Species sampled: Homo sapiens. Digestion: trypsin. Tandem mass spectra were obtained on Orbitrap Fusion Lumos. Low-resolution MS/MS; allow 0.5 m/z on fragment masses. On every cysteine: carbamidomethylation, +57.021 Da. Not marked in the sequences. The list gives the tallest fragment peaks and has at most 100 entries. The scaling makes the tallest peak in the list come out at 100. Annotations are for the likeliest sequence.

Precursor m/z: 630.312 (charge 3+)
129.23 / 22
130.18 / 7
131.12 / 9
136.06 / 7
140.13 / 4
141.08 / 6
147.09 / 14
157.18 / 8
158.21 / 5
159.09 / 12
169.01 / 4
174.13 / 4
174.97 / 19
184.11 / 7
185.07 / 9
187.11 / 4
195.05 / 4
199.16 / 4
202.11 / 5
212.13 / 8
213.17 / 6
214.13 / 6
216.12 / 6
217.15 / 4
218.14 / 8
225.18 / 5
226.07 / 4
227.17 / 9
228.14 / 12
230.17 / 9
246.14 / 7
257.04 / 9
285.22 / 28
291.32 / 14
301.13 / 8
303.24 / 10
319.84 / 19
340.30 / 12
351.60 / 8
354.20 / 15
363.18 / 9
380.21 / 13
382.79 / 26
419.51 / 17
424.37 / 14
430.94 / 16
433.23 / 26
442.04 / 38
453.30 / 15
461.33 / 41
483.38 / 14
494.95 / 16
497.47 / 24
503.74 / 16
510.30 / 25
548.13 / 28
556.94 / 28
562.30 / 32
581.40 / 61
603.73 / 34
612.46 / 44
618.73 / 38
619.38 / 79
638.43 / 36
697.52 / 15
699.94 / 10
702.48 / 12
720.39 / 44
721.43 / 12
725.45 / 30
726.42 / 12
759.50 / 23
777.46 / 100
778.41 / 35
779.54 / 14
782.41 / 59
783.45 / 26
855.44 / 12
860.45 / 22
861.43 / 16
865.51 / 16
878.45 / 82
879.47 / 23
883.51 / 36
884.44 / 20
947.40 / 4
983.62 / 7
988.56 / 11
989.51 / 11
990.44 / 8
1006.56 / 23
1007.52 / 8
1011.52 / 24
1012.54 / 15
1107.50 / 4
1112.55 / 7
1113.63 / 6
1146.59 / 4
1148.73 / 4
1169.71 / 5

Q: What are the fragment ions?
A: y9 = 777.46, y10 = 878.45, y7 = 619.38, b7 = 581.40, b10 = 782.41, y8 = 720.39, y5 = 461.33, b11++ = 442.04, b11 = 883.51, b8 = 638.43, y9 M+1 = 778.41, y6 = 562.30, b9 = 725.45, b3 = 285.22, b13++ = 556.94, b10 M+1 = 783.45, b11-H2O++ = 433.23, b6 = 510.30, b12 = 1011.52, b12-H2O++ = 497.47, y11 = 1006.56, y10 M+1 = 879.47, y10-H2O = 860.45, a1 = 129.23, b11 M+1 = 884.44, b8++ = 319.84, y11++ = 503.74, y11-H2O++ = 494.95, b11-H2O = 865.51, b12 M+1 = 1012.54, b5 = 453.30, b7++ = 291.32, y8 M+1 = 721.43, b9 M+1 = 726.42, y11-H2O = 988.56, y3 = 303.24, b5++ = 227.17, b9++ = 363.18, y11 M+1 = 1007.52, y1-H2O = 157.18, y2 = 246.14, b13 = 1112.55, b13 M+1 = 1113.63, b14 = 1169.71, y13-H2O = 1146.59, y12 = 1107.50

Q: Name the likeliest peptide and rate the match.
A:
1. RGAPAGAGSGTQTGTGTGTGAR [99%]

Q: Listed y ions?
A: y2, y3, y5, y6, y7, y8, y9, y10, y11 and y12.